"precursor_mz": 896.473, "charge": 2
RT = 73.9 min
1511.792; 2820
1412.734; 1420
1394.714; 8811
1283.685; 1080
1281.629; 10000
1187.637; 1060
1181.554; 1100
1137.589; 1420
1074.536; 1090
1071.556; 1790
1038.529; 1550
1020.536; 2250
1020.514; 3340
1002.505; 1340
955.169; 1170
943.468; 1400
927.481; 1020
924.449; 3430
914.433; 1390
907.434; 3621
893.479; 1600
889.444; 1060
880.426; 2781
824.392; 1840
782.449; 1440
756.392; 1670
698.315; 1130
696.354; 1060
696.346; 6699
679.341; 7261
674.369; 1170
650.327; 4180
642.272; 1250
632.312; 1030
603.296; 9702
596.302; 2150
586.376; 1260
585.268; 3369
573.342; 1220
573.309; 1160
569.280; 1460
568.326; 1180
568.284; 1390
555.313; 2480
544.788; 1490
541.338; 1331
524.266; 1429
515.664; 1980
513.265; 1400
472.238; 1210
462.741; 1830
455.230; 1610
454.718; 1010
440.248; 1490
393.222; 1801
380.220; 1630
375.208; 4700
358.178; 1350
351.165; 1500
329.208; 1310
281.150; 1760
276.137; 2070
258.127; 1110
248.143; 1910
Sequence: QFVPMPIEQQTIVVY
Estimated probability: 0.65
Other possibilities: none
Identified fragments:
mz,ion
248.143,a2
258.127,b2-H2O
276.137,b2
281.150,y2
358.178,b3-NH3
375.208,b3
380.220,y3
455.230,b4-NH3
568.284,int. PMPIE
603.296,b5
696.346,int. PMPIEQ
924.449,b8-H2O
1181.554,b10-NH3
1281.629,b11-H2O
1394.714,b12-H2O
1412.734,b12
1511.792,b13

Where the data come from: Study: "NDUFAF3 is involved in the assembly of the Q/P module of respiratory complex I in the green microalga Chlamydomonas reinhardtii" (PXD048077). Source organism: Chlamydomonas reinhardtii. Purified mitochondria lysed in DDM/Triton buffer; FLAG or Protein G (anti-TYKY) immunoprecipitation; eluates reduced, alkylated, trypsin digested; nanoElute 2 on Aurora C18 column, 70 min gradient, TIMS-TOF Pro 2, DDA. Experimental condition: material: purified mitochondria; extract: immunoprecipitation eluate. Digestion protease: trypsin. Note that the instrument was Q Exactive.